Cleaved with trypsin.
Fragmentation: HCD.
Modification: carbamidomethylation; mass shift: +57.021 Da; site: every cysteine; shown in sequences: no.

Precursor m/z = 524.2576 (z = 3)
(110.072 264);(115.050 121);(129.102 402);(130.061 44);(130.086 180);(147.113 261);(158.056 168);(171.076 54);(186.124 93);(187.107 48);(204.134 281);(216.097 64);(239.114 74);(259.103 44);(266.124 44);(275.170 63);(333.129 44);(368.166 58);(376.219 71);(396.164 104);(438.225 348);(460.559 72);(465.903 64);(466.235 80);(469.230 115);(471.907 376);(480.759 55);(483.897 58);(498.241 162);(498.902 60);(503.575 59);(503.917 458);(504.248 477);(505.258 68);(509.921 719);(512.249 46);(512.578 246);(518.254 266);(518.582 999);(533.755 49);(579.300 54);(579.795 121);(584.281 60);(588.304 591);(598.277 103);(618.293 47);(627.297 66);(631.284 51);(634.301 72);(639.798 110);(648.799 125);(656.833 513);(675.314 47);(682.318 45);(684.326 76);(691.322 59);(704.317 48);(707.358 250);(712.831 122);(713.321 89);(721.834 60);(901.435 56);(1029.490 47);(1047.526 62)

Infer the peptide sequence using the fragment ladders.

The precursor m/z of 524.2576 at charge 3+ translates to a neutral mass of 1569.751 Da.

We read the y series from the C-terminus, starting from water plus a proton (19.018):
y1 147.113: +128.095 = K
y2 204.134: +57.021 = G
y3 275.170: +71.036 = A
y4 376.219: +101.049 = T
y5 505.258: +129.039 = E
y6 634.301: +129.043 = E
Delta mass, final y ion to intact peptide (MH+): 936.46 = a gap, not read here

b ladder, read from the N-terminal end, beginning with a proton (1.007):
b1 158.056: +157.049 = N with the terminal +43.01
b2 259.103: +101.047 = T
b3 396.164: +137.061 = H

The complement of y 634.301 lies 541.30 from b 396.164: a gap, not read here

Together the steps give [+43.0058]-NTH{541.30}EETAGK, with each open stretch written as its mass.

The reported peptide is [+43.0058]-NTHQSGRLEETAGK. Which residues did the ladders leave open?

541.30 Da is QSGRL, whose residues add up to 541.297.
Peptide mass: 1569.750 Da (calculated).

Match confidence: 0.99
Matched peaks:
- 110.07: H immonium
- 129.10: y1-H2O
- 130.06: a1
- 130.09: y1-NH3
- 147.11: y1
- 158.06: b1
- 186.12: y2-H2O
- 187.11: y2-NH3
- 204.13: y2
- 216.10: internal QS
- 239.11: internal TH
- 259.10: b2
- 266.12: internal HQ
- 275.17: y3
- 368.17: a3
- 376.22: y4
- 396.16: b3
- 438.23: y12+++
- 469.23: b8++
- 471.91: y13+++
- 480.76: y9++
- 505.26: y5
- 518.25: prec-H2O+++
- 518.58: prec-NH3+++
- 533.76: b9++
- 579.30: y11-H2O++
- 579.80: y11-NH3++
- 588.30: y11++
- 598.28: b10++
- 634.30: y6
- 639.80: b11-H2O++
- 648.80: b11++
- 656.83: y12++
- 675.31: b12-H2O++
- 684.33: b12++
- 704.32: b13-NH3++
- 707.36: y13++
- 712.83: b13++